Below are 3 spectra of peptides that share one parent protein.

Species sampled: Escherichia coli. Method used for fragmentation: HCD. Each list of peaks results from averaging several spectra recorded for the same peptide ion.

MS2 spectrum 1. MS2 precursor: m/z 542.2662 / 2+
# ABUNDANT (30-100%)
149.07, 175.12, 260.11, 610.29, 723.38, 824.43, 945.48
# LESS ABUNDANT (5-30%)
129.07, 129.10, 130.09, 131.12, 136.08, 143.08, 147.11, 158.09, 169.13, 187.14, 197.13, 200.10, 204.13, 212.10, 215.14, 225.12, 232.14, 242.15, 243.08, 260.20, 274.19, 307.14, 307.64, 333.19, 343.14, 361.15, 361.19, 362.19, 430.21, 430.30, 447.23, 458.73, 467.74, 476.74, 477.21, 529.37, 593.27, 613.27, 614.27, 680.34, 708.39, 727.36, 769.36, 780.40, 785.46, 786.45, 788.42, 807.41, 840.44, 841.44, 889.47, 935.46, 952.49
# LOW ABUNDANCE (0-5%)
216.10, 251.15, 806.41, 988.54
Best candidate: MQTLYNTGR
Reliability: 0.99
Identified fragments: 175.12: y1+; 232.14: y2+; 333.19: y3+; 447.23: y4+; 610.29: y5+; 723.38: y6+; 824.43: y7+; 952.49: y8+; 476.74: y8++; 260.11: b2+; 361.15: b3+; 158.09: y1-NH3+; 430.21: y4-NH3+; 806.41: y7-H2O+; 935.46: y8-NH3+; 467.74: y8-H2O++; 243.08: b2-NH3+; 343.14: b3-H2O+; 187.14: int. TL-CO; 197.13: int. TL-H2O; 215.14: int. TL; 216.10: int. NT; 136.08: Y immonium; 807.41: y7-H2O+ isotope

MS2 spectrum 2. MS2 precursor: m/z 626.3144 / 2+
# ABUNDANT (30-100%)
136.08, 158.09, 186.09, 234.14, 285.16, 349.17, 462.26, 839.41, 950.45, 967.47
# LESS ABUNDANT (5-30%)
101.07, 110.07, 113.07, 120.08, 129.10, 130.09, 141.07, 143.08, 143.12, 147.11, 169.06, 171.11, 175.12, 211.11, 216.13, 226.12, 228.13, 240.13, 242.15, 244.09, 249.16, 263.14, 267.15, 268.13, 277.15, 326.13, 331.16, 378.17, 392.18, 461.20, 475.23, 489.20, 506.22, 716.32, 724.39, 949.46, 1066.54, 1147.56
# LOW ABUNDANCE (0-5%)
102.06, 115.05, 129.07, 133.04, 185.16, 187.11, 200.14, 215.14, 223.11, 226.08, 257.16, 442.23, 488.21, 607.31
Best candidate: NAVQDVYLDSK
Reliability: 0.99
Identified fragments: 147.11: y1+; 234.14: y2+; 349.17: y3+; 462.26: y4+; 724.39: y6+; 839.41: y7+; 967.47: y8+; 1066.54: y9+; 186.09: b2+; 285.16: b3+; 129.10: y1-H2O+; 130.09: y1-NH3+; 216.13: y2-H2O+; 331.16: y3-H2O+; 607.31: y5-H2O+; 949.46: y8-H2O+; 950.45: y8-NH3+; 475.23: y8-H2O++; 169.06: b2-NH3+; 267.15: b3-H2O+; 268.13: b3-NH3+; 158.09: a2+; 257.16: a3+; 143.12: int. AV-CO; 171.11: int. AV; 200.14: int. VQ-CO; 228.13: int. VQ; 244.09: int. QD; 249.16: int. YL-CO; 263.14: int. VY; 277.15: int. YL; 378.17: int. DVY; 392.18: int. YLD; 442.23: int. VQDV; 506.22: int. QDVY; 101.07: Q immonium; 136.08: Y immonium

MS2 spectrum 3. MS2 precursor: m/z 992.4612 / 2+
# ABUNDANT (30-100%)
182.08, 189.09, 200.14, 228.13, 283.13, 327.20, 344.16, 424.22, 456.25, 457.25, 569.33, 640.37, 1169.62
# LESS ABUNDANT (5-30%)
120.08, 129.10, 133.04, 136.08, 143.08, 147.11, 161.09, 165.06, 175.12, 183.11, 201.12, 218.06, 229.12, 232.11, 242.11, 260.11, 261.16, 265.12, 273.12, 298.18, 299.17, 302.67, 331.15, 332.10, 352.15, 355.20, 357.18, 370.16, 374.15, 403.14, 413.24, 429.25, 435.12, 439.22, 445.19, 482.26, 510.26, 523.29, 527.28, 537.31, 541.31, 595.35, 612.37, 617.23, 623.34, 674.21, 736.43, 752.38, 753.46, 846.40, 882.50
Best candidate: NIVELAIEAGC[Carbamidomethyl]NC[Carbamidomethyl]VASTY
Reliability: 0.99
Identified fragments: 182.08: y1+; 283.13: y2+; 370.16: y3+; 228.13: b2+; 327.20: b3+; 456.25: b4+; 569.33: b5+; 640.37: b6+; 753.46: b7+; 882.50: b8+; 265.12: y2-H2O+; 352.15: y3-H2O+; 439.22: b4-NH3+; 623.34: b6-NH3+; 736.43: b7-NH3+; 200.14: a2+; 612.37: a6+; 161.09: int. ST-CO; 189.09: int. ST; 201.12: int. VE-CO; 218.06: int. GC[Carbamidomethyl]; 229.12: int. VE; 232.11: int. C[Carbamidomethyl]V-CO; 260.11: int. C[Carbamidomethyl]V; 331.15: int. C[Carbamidomethyl]VA; 332.10: int. GC[Carbamidomethyl]N; 374.15: int. NC[Carbamidomethyl]V; 403.14: int. AGC[Carbamidomethyl]N; 413.24: int. VELA; 435.12: int. C[Carbamidomethyl]NC[Carbamidomethyl]; 445.19: int. NC[Carbamidomethyl]VA; 133.04: C(cam) immonium; 136.08: Y immonium

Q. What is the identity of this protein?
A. Fructose-bisphosphate aldolase class 1 (fbaB, P0A991).

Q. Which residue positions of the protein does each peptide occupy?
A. MQTLYNTGR (53-61), NIVELAIEAGCNCVASTY (96-113), NAVQDVYLDSK (336-346).

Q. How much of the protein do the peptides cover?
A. Coverage: 38 of 350 residues, 11%.